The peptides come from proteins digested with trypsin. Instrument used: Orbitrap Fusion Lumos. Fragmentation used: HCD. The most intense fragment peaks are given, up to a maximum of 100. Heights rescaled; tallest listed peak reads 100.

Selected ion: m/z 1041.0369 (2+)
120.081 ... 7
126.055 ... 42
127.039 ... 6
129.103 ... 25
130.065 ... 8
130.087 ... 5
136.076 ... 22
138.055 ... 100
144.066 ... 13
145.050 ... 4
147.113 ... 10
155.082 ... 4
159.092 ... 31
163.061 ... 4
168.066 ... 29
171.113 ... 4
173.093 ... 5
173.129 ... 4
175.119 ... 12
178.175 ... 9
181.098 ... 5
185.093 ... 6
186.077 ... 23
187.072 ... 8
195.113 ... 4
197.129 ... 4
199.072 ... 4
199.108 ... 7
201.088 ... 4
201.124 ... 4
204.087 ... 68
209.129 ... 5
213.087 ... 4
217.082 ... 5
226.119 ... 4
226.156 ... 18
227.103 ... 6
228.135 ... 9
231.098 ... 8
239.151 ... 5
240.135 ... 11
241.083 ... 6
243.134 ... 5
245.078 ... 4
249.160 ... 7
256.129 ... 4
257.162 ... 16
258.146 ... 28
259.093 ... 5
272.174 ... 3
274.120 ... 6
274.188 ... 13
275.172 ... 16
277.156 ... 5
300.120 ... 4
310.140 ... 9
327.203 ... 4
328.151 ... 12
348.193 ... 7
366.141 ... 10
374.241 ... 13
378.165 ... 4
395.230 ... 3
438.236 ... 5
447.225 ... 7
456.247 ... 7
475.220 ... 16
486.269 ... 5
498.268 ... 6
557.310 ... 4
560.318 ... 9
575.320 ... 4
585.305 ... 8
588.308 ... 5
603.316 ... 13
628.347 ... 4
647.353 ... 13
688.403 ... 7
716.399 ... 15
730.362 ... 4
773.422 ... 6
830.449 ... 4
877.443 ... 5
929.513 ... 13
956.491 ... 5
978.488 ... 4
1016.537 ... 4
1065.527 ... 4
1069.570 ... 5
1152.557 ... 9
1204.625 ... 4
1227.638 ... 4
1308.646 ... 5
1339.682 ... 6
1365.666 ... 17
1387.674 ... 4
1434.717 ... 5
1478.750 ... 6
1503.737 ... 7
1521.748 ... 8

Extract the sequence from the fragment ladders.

Precursor at m/z 1041.0369 and 2+, hence neutral mass 2080.059 Da.

y ions, from the C-terminus, starting at water plus a proton (19.018):
y1 147.113: +128.095 = K
y2 275.172: +128.059 = Q
y3 374.241: +99.069 = V
y4 560.318: +186.077 = W
y5 647.353: +87.035 = S
y7 877.443: +230.090 = a mass that would fit E + T, or M + V
y8 978.488: +101.045 = T
y9 1065.527: +87.039 = S
y10 1152.557: +87.030 = S
y? 1308.646: +156.089 = a mass that would fit R, or G + V
y? 1365.666: +57.020 = G
y? 1478.750: +113.084 = L/I
Last y ion to whole peptide (MH+): 602.32 = an open gap

b series (read from the N-terminus; start 1.007, a proton):
b2 226.156: +225.149 = a mass that would fit K + P
b3 327.203: +101.047 = T
b4 456.247: +129.044 = E
b5 603.316: +147.069 = F
b6 716.399: +113.083 = L/I
b7 773.422: +57.023 = G
b8 830.449: +57.027 = G
b9 929.513: +99.064 = V
b10 1016.537: +87.024 = S
b12 1204.625: +188.088 = a mass that would fit S + T
b14 1434.717: +230.092 = a mass that would fit E + T, or M + V
b15 1521.748: +87.031 = S

So far the sequence reads <gap 225.149>TEFLGGVSST<gap 230.092>SWVQK, with masses in place of the unread parts. L is written for L/I.

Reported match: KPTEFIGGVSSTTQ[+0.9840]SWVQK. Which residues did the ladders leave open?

KP weighs 225.148, for the gap of 225.149.
TQ[+0.9840] weighs 230.090, for the gap of 230.092.
Total: 2080.048 Da calculated, 2080.059 Da from the precursor.

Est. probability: 0.98
Peak labels:
m/z 147.113: y1+ +K
m/z 275.172: y2+ +Q
m/z 374.241: y3+ +V
m/z 560.318: y4+ +W
m/z 647.353: y5+ +S
m/z 877.443: y7+ +TQ[+0.9840]
m/z 978.488: y8+ +T
m/z 1065.527: y9+ +S
m/z 1152.557: y10+ +S
m/z 1308.646: y12+ +GV
m/z 1365.666: y13+ +G
m/z 1478.750: y14+ +I
m/z 226.156: b2+ +KP
m/z 327.203: b3+ +T
m/z 456.247: b4+ +E
m/z 603.316: b5+ +F
m/z 716.399: b6+ +I
m/z 773.422: b7+ +G
m/z 830.449: b8+ +G
m/z 929.513: b9+ +V
m/z 1016.537: b10+ +S
m/z 1204.625: b12+ +ST
m/z 1434.717: b14+ +TQ[+0.9840]
m/z 1521.748: b15+ +S
m/z 129.103: y1-H2O+
m/z 130.087: y1-NH3+
m/z 257.162: y2-H2O+
m/z 258.146: y2-NH3+
m/z 209.129: b2-NH3+
m/z 438.236: b4-H2O+
m/z 585.305: b5-H2O+
m/z 1503.737: b15-H2O+
m/z 575.320: a5+
m/z 688.403: a6+
m/z 228.135: internal-IGG
m/z 310.140: internal-PTE-H2O
m/z 328.151: internal-PTE
m/z 378.165: internal-TEF
m/z 447.225: internal-EFIG
m/z 475.220: internal-PTEF
m/z 588.308: internal-PTEFI
m/z 120.081: imm(F)
m/z 159.092: imm(W)